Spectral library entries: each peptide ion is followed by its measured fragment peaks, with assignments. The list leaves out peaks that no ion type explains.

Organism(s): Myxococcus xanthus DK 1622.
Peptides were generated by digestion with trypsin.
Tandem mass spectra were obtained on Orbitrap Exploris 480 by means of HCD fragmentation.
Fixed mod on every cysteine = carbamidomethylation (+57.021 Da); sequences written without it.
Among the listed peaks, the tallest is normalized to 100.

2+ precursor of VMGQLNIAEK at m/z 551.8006
258.146  2 [y2-H2O]
276.158  4 [y2]
288.138  3 [b3]
299.171  3 [int GQL]
317.126  5 [int MGQ]
329.187  1 [y3-H2O]
347.193  10 [y3]
399.229  1 [y7-H2O++]
413.213  3 [int GQLN]
416.195  2 [b4]
460.279  8 [y4]
493.755  3 [y9-NH3++]
502.267  5 [y9++]
574.321  15 [y5]
687.405  20 [y6]
798.435  2 [y7-NH3]
815.466  6 [y7]
855.454  7 [y8-NH3]
872.484  100 [y8]
1003.525  22 [y9]
Reliability: 99%

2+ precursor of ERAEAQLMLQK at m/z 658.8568
257.161  25 [y2-H2O]
258.144  48 [y2-NH3]
269.124  7 [b2-NH3]
275.171  33 [y2]
286.149  6 [b2]
343.167  6 [b6++]
373.189  3 [int QLM]
388.256  27 [y3]
399.708  27 [b7++]
465.228  18 [b8++]
519.295  14 [y4]
521.771  5 [b9++]
557.271  5 [b5]
594.336  22 [y10++]
632.381  6 [y5]
649.848  36 [precursor-H2O++]
650.343  59 [precursor-NH3++]
685.326  26 [b6]
770.417  8 [a7]
781.389  4 [b7-NH3]
798.410  61 [b7]
831.474  6 [y7]
901.456  14 [a8]
911.441  5 [b8-H2O]
929.450  100 [b8]
1014.539  28 [a9]
1024.531  3 [b9-H2O]
1025.516  3 [b9-NH3]
1031.554  6 [y9]
1042.535  79 [b9]
1142.591  8 [a10]
1170.594  50 [b10]
Reliability: 90%